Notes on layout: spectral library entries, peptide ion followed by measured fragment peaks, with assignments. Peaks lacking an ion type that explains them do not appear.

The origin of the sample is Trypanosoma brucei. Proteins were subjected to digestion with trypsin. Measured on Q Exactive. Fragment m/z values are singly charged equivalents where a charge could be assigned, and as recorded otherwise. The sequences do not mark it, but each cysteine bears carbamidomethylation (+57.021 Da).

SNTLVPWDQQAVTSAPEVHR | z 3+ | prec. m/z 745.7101
101.071	11	imm. Q
175.119	28	y1
187.144	9	int(TL-28)
201.124	10	int(VT)
202.083	19	b2
215.140	13	int(TL)
284.139	11	int(PW)
285.119	30	b3-18
303.131	31	b3
398.204	28	y7^2+
416.215	19	b4
497.272	9	b5-18
527.229	10	int(PWDQ)
637.345	33	y5
655.283	17	int(PWDQQ)
708.387	13	y6
795.414	29	y7
896.460	51	y8
995.532	32	y9
1066.573	27	y10
1194.618	13	y11
1703.816	9	y15-17
1720.842	100	y15
1819.901	18	y16
Reliability: confident